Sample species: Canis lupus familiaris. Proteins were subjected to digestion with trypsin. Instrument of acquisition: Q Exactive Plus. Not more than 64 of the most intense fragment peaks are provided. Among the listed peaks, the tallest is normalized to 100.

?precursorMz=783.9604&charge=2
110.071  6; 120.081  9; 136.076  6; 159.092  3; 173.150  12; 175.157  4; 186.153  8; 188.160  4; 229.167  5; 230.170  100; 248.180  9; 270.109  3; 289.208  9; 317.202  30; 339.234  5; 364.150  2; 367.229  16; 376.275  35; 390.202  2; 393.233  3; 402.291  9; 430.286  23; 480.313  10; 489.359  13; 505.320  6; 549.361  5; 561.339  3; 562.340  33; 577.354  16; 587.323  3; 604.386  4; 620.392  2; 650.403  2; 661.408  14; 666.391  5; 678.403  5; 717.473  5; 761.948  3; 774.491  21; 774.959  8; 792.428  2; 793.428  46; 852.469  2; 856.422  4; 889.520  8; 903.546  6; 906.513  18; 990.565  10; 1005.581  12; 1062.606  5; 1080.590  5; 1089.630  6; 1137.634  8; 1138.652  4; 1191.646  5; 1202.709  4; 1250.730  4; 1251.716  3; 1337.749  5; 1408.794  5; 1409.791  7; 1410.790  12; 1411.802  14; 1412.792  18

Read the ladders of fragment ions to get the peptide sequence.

With m/z 783.9604 and charge 2+, the precursor has a neutral mass of 1565.906 Da.

From the C-terminus, the y series, with water plus one proton (19.018) as its origin:
y1 376.275: +357.257 = K(+229.16)
y2 505.320: +129.045 = E
y3 562.340: +57.020 = G
y4 661.408: +99.068 = V
y5 774.491: +113.083 = L/I
y6 889.520: +115.029 = D
y7 990.565: +101.045 = T
y8 1137.634: +147.069 = F
y9 1250.730: +113.096 = L/I
Delta (MH+ - last y): 316.18 = S with the terminal +229.16

Here is the b series, read from the N-terminus and starting from a proton (1.007):
b1 317.202: +316.195 = S with the terminal +229.16
b2 430.286: +113.084 = L/I
b3 577.354: +147.068 = F
b4 678.403: +101.049 = T
b5 793.428: +115.025 = D
b6 906.513: +113.085 = L/I
b7 1005.581: +99.068 = V
b8 1062.606: +57.025 = G
b9 1191.646: +129.040 = E
Beyond the last b ion, up to the whole peptide (MH+, less water): 357.26 = K(+229.16)

The peptide assignment is [TMT6plex]-SLFTDLVGEK[TMT6plex], for which the calculated mass is 1565.907 Da. The mass differences alone cannot distinguish L from I.

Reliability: secure
Assigned peaks: 376.275 -> y(1) +K[TMT6plex], 505.320 -> y(2) +E, 562.340 -> y(3) +G, 661.408 -> y(4) +V, 774.491 -> y(5) +L, 889.520 -> y(6) +D, 990.565 -> y(7) +T, 1137.634 -> y(8) +F, 1250.730 -> y(9) +L, 317.202 -> b(1) +[TMT6plex]-S, 430.286 -> b(2) +L, 577.354 -> b(3) +F, 678.403 -> b(4) +T, 793.428 -> b(5) +D, 906.513 -> b(6) +L, 1005.581 -> b(7) +V, 1062.606 -> b(8) +G, 1191.646 -> b(9) +E, 289.208 -> a(1), 402.291 -> a(2), 549.361 -> a(3), 650.403 -> a(4), 774.959 -> parent-H2O++, 364.150 -> int(FTD), 120.081 -> imm(F), 230.170 -> tag ion